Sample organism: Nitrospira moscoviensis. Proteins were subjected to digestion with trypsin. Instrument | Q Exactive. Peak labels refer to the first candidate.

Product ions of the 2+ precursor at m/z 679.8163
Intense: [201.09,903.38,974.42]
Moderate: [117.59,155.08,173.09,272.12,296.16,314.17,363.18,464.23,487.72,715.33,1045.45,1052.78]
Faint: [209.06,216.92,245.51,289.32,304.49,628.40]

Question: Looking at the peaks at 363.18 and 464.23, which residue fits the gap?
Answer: Between the peaks lies a gap of 101.05, matching threonine (T), for which the residue mass is 101.05.

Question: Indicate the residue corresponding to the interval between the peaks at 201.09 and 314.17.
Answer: Delta = 113.08; match: leucine or isoleucine (L/I) (residue mass 113.08).

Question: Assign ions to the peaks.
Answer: 363.18: y3 +MGR | 464.23: y4 +T | 715.33: y6 +NH | 903.38: y8 +GM | 974.42: y9 +A | 487.72: y9 2+ | 1045.45: y10 +A | 201.09: b2 +EA | 314.17: b3 +L | 296.16: b3-H2O | 173.09: a2

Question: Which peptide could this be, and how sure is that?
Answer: EALAAGMNHTMGR, probability 99%

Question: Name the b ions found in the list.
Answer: b2 and b3.